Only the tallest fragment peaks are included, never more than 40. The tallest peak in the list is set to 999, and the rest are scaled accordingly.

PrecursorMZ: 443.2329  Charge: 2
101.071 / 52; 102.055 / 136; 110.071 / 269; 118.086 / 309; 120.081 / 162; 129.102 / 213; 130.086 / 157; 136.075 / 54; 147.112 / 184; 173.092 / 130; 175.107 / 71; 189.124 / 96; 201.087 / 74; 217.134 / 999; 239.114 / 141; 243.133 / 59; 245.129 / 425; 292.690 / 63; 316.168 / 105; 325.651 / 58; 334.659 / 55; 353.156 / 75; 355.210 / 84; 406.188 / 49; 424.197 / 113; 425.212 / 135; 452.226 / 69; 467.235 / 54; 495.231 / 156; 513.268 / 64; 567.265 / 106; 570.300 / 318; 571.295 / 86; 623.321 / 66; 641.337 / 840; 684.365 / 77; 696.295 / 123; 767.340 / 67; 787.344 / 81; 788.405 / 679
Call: PFAGASHAK (very high)
Molecular formula: C40H60N12O11
Monoisotopic mass: 884.4505 Da
Intensity explained: 69%
Backbone bonds with an ion: 7 of 8
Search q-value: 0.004
Protein: Small ribosomal subunit protein uS12 (RvY_09370-1, A0A1D1V925)
Protein positions: 40-48
Organism: Ramazzottius varieornatus
Measured neutral mass: 884.451 Da
Cleavage: one end was not made by the enzyme
Fragment assignments:
101.071 / 52 ?; 102.055 / 136 ?; 110.071 / 269 immonium H; 118.086 / 309 ?; 120.081 / 162 immonium F; 129.102 / 213 y1-18; 130.086 / 157 y1-17; 136.075 / 54 ?; 147.112 / 184 y1; 173.092 / 130 ?; 175.107 / 71 ?; 189.124 / 96 ?; 201.087 / 74 ?; 217.134 / 999 a2; 239.114 / 141 ?; 243.133 / 59 ?; 245.129 / 425 b2; 292.690 / 63 ?; 316.168 / 105 b3; 325.651 / 58 b7-18(2+); 334.659 / 55 b7(2+); 353.156 / 75 int. GASH; 355.210 / 84 y3; 406.188 / 49 ?; 424.197 / 113 ?; 425.212 / 135 y4-17; 452.226 / 69 ?; 467.235 / 54 ?; 495.231 / 156 ?; 513.268 / 64 y5; 567.265 / 106 ?; 570.300 / 318 y6; 571.295 / 86 ?; 623.321 / 66 y7-18; 641.337 / 840 y7; 684.365 / 77 ?; 696.295 / 123 ?; 767.340 / 67 ?; 787.344 / 81 ?; 788.405 / 679 y8

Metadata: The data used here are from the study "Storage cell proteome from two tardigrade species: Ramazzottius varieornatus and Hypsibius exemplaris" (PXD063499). Species listed for the study: Ramazzottius varieornatus and Hypsibius exemplaris. Sample details: material: storage cells; treatment: starved 48 h. Protease: trypsin. Peptides were fragmented with HCD and the spectra were recorded on Orbitrap Exploris 480.